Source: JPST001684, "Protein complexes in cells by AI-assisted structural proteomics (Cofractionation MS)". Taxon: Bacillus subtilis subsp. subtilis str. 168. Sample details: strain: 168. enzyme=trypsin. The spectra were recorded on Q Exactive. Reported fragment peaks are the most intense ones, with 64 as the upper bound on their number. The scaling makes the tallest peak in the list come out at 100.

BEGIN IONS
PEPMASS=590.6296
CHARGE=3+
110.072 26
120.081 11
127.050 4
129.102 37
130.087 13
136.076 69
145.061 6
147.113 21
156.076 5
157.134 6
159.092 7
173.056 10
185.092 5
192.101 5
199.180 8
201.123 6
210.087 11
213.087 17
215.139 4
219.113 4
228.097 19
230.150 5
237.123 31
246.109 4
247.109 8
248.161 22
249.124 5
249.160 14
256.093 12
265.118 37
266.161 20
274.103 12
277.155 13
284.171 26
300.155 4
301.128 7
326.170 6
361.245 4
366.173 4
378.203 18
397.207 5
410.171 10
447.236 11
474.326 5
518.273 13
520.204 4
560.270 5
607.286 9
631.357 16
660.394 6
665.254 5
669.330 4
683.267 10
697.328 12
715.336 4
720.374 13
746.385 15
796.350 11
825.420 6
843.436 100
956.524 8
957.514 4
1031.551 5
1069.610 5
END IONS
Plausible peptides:
* DGTYTYLLPDIAYHK (near certain)
Modifications: none; Chemical formula: C83H120N18O25; Intensity explained: 77%
Peak annotations:
imm. H	110.072
y(1)-H2O	129.102
y(1)-NH3	130.087
imm. Y	136.076
a(2)	145.061
y(1)	147.113
b(2)	173.056
PD-CO internal	185.092
PD internal	213.087
TY-CO internal	237.123
a(3)	246.109
TY-H2O internal	247.109
YL-CO internal	249.160
b(3)-H2O	256.093
TY internal	265.118
y(2)-H2O	266.161
b(3)	274.103
YL internal	277.155
y(2)	284.171
DIA internal	300.155
YH internal	301.128
LPD internal	326.170
TYL internal	378.203
PDIA internal	397.207
y(3)	447.236
y(4)	518.273
b(5)-H2O	520.204
PDIAY internal	560.270
y(5)	631.357
b(6)-H2O	683.267
PDIAYH internal	697.328
y(6)	746.385
b(7)-H2O	796.350
y(7)-H2O	825.420
y(7)	843.436
y(8)	956.524
y(9)	1069.610